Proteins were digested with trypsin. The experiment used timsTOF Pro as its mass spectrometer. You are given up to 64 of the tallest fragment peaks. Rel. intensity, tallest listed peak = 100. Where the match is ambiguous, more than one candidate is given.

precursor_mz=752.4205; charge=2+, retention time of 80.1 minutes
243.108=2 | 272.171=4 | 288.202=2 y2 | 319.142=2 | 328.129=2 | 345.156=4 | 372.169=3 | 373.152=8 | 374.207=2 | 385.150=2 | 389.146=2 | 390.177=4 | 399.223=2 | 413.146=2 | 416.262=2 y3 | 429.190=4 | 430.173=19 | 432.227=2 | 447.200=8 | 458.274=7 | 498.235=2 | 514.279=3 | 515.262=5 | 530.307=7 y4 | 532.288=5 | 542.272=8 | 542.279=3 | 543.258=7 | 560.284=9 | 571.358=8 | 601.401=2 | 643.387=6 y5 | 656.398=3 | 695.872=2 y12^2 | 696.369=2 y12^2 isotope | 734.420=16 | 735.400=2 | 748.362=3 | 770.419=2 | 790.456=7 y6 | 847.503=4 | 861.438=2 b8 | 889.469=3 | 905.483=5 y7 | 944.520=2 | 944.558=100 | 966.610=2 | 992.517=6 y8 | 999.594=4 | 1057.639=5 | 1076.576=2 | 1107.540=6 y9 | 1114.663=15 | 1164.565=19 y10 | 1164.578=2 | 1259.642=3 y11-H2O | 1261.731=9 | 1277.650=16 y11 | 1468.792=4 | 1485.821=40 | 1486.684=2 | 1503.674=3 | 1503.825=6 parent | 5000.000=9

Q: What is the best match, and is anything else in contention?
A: LLLGDSDFLNQIR
Confidence: fairly confident
Alternative assignments: none

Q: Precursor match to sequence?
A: The expected m/z is 752.4119, making the error +11.4 ppm.

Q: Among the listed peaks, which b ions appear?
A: b8.

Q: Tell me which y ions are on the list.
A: y2, y3, y4, y5, y6, y7, y8, y9, y10, y11 and y12.